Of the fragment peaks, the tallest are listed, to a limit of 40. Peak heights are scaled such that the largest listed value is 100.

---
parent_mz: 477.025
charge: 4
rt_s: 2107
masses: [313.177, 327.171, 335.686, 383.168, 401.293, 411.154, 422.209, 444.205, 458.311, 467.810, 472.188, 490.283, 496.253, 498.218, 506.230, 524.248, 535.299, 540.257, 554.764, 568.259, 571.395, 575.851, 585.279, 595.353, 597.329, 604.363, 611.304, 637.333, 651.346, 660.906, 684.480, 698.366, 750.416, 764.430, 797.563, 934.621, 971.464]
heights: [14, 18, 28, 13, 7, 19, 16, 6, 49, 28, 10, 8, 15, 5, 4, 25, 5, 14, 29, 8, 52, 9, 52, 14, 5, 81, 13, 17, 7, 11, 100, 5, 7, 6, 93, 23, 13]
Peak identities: y3 (401.29), b4 (422.21), y4 (458.31), y8^2 (467.81), b10^2 (554.76), b5-NH3 (568.26), y5 (571.40), y10^2 (575.85), b5 (585.28), y11-H2O^2 (595.35), y11^2 (604.36), b11^2 (611.30), y12^2 (660.91), y6 (684.48), b6 (698.37), y7 (797.56), y8 (934.62), b9 (971.46)
Suggested sequence: LGHNYIGSEHLLLGLLR (confidence 0.99)
Matched intensity: 73%; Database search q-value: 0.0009; Precursor neutral mass: 1904.071 Da; Stretches of unproven order: L1-N4, S8-E9, L15-R17

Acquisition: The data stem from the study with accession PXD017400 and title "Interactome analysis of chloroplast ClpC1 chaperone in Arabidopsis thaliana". Organism: Arabidopsis thaliana. Experimental condition: material: rosette leaf, StrepTactin affinity eluate. Enzyme: trypsin. The data come from Q Exactive.